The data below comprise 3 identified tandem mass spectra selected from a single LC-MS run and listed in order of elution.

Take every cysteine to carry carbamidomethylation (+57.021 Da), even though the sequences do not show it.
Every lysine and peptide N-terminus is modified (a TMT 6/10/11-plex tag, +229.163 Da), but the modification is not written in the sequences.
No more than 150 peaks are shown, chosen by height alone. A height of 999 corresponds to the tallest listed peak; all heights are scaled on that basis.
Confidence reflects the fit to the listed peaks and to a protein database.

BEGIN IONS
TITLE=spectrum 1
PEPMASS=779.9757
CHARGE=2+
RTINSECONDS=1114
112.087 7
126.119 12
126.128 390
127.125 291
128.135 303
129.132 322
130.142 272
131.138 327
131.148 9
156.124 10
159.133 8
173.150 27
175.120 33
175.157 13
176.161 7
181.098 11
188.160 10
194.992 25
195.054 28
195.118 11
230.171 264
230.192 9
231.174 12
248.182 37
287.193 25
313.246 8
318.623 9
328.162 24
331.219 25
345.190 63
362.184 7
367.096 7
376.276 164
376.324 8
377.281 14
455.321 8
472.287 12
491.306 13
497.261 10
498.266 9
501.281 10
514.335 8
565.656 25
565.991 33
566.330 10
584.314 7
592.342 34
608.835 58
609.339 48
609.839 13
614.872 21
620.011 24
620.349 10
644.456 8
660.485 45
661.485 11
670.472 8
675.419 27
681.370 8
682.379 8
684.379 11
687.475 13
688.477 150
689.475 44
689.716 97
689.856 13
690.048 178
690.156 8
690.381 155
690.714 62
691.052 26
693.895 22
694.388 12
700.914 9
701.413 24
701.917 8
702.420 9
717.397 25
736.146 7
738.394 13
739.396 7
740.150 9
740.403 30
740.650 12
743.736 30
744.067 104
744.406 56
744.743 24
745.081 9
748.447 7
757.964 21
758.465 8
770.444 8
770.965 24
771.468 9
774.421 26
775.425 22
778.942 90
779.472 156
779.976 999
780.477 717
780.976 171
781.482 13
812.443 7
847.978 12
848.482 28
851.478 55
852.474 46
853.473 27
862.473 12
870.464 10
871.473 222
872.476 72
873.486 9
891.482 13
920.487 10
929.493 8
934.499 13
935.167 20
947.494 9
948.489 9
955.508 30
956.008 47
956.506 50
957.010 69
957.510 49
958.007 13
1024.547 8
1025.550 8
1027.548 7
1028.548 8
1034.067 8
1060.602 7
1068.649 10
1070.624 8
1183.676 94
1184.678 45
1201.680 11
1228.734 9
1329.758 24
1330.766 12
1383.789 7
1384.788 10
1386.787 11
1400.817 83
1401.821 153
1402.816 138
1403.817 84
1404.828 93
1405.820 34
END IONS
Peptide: TKPGPEDK
Estimated probability: 0.99
Mass error: +2.2 ppm
Interpreted peaks: reporter = 126.119; reporter = 126.128; reporter = 127.125; reporter = 128.135; reporter = 129.132; reporter = 130.142; reporter = 131.138; reporter = 131.148; tag ion = 230.171; tag ion M+1 = 231.174; b1 = 331.219; y1 = 376.276; y1 M+1 = 377.281; y2 = 491.306; b7 2+ = 592.342; y7 2+ = 614.872; y3 = 620.349; a2 = 660.485; a2 M+1 = 661.485; b2-H2O = 670.472; b2 = 688.477; b2 M+1 = 689.475; y4 = 717.397; prec-H2O 2+ = 770.965; prec-H2O 2+ M+1 = 771.468; y5 = 774.421; y5 M+1 = 775.425; prec 2+ = 779.976; prec 2+ M+1 = 780.477; prec 2+ M+2 = 780.976; prec 2+ M+3 = 781.482; y6 = 871.473; y6 M+1 = 872.476; y6 M+2 = 873.486; b6 = 1068.649; b7 = 1183.676; b7 M+1 = 1184.678; y7 = 1228.734

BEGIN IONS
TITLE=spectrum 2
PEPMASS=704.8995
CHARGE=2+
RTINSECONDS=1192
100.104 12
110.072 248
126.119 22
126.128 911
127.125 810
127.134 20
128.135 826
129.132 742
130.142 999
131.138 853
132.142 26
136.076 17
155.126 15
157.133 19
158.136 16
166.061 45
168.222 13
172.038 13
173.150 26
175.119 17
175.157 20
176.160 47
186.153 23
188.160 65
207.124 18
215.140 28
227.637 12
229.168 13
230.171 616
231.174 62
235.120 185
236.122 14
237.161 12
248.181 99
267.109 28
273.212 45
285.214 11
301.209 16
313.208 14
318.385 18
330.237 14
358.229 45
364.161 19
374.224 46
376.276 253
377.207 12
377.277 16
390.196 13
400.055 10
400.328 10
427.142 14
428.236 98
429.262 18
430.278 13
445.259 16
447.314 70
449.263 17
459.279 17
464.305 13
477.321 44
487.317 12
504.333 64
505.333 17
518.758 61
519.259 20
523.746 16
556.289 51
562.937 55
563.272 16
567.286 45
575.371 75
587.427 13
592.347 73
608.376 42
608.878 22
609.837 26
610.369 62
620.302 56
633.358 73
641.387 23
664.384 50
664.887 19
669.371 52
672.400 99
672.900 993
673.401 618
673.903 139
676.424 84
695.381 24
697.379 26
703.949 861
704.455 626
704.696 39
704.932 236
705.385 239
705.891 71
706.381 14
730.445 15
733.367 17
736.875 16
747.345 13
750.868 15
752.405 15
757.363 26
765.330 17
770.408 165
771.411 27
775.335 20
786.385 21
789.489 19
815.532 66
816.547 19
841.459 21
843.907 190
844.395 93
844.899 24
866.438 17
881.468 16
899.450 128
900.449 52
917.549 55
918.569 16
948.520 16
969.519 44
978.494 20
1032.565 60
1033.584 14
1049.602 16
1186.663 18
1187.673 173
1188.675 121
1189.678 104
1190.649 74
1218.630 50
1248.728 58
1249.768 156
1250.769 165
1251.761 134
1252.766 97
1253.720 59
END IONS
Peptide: M[Oxidation]DQITAQK
Estimated probability: 0.90
Mass error: +3.3 ppm
Interpreted peaks: reporter = 126.119; reporter = 126.128; reporter = 127.125; reporter = 127.134; reporter = 128.135; reporter = 129.132; reporter = 130.142; reporter = 131.138; reporter M+1 = 132.142; tag ion = 230.171; tag ion M+1 = 231.174; y1 = 376.276; b1 = 377.207; y1 M+1 = 377.277; b2-CH4SO = 428.236; y6 2+ = 459.279; y2-NH3 = 487.317; y2 = 504.333; y2 M+1 = 505.333; b3-CH4SO = 556.289; y3 = 575.371; b3 = 620.302; b4-CH4SO = 669.371; prec-CH4SO 2+ = 672.900; prec-CH4SO 2+ M+1 = 673.401; prec-CH4SO 2+ M+2 = 673.903; y4 = 676.424; b4 = 733.367; y5 = 789.489; b6-CH4SO = 841.459; y6 = 917.549; b7-CH4SO = 969.519

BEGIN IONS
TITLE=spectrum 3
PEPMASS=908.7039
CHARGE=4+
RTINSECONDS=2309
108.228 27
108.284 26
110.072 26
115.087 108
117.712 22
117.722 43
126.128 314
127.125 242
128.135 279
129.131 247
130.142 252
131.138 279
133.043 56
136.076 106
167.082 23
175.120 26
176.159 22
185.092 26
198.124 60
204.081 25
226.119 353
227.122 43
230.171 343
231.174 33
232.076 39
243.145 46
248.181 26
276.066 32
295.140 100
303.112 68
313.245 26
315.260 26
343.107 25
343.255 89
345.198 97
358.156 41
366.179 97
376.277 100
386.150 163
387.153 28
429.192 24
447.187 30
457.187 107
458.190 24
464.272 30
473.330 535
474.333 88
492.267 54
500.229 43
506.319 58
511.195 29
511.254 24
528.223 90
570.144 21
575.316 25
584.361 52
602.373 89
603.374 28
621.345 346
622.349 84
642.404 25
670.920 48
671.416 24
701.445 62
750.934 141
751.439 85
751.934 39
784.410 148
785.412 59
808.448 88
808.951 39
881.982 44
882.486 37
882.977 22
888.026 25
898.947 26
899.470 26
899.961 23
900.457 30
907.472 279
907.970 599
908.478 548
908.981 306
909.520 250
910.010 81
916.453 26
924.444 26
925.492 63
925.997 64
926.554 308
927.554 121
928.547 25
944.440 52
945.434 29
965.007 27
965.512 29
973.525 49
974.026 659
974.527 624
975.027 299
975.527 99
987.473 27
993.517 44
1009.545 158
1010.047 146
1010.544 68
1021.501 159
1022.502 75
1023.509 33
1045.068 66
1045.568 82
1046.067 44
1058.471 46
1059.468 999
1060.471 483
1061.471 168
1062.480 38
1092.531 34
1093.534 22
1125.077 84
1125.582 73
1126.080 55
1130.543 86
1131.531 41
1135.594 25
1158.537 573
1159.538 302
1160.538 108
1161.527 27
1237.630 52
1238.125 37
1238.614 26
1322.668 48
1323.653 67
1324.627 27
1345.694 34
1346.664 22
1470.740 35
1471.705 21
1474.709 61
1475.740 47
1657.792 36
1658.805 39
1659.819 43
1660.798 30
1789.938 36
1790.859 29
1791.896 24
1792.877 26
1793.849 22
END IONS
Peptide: LYDYCDVPQCAAPSFDCGKPQVEPK
Estimated probability: 0.99
Mass error: +2.7 ppm
Interpreted peaks: reporter = 126.128; reporter = 127.125; reporter = 128.135; reporter = 129.131; reporter = 130.142; reporter = 131.138; imm C(cam) = 133.043; imm Y = 136.076; int(PS-H2O) = 167.082; int(PS) = 185.092; int(PQ-CO) = 198.124; int(CA-CO) = 204.081; int(PQ) = 226.119; int(PQ) M+1 = 227.122; tag ion = 230.171; tag ion M+1 = 231.174; int(CA) = 232.076; int(CD) = 276.066; int(CAA) = 303.112; a1 = 315.260; b1 = 343.255; y1 = 376.277; int(PQC) = 386.150; int(PQC) M+1 = 387.153; int(PSFD) = 447.187; int(PQCA) = 457.187; int(PQCA) M+1 = 458.190; y2 = 473.330; y2 M+1 = 474.333; b2 = 506.319; int(PQCAA) = 528.223; int(CGK) = 575.316; y3-H2O = 584.361; y3 = 602.373; y3 M+1 = 603.374; b3 = 621.345; b3 M+1 = 622.349; y7 2+ = 642.404; y8 2+ = 670.920; y4 = 701.445; y9 2+ = 750.934; y9 2+ M+1 = 751.439; y9 2+ M+2 = 751.934; b4 = 784.410; b4 M+1 = 785.412; y10 2+ = 808.448; y10 2+ M+1 = 808.951; y11 2+ = 881.982; y11 2+ M+1 = 882.486; y12 2+ = 925.492; y12 2+ M+1 = 925.997; y6 = 926.554; y6 M+1 = 927.554; b5 = 944.440; y13 2+ = 974.026; y13 2+ M+1 = 974.527; y13 2+ M+2 = 975.027; y13 2+ M+3 = 975.527; y14 2+ = 1009.545; y14 2+ M+1 = 1010.047; y14 2+ M+2 = 1010.544; y15 2+ = 1045.068; y15 2+ M+1 = 1045.568; y15 2+ M+2 = 1046.067; b6 = 1059.468; b6 M+1 = 1060.471; b6 M+2 = 1061.471; b6 M+3 = 1062.480; y16 2+ = 1125.077; y16 2+ M+1 = 1125.582; y16 2+ M+2 = 1126.080; a7 = 1130.543; b7 = 1158.537; b7 M+1 = 1159.538; b7 M+2 = 1160.538; y18 2+ = 1237.630; y18 2+ M+1 = 1238.125

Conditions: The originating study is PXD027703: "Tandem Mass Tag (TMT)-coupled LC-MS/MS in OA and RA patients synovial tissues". The sample under study is from Homo sapiens. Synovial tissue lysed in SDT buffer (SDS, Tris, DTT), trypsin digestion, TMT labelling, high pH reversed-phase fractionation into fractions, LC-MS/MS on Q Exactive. Conditions of this sample: run type: fraction series; material: synovial tissue; mixed groups: rheumatoid arthritis pools and osteoarthritis pools; extract: high pH reversed-phase peptide fraction. The protein sample was treated with trypsin for digestion. Instrument and fragmentation method: Q Exactive, HCD.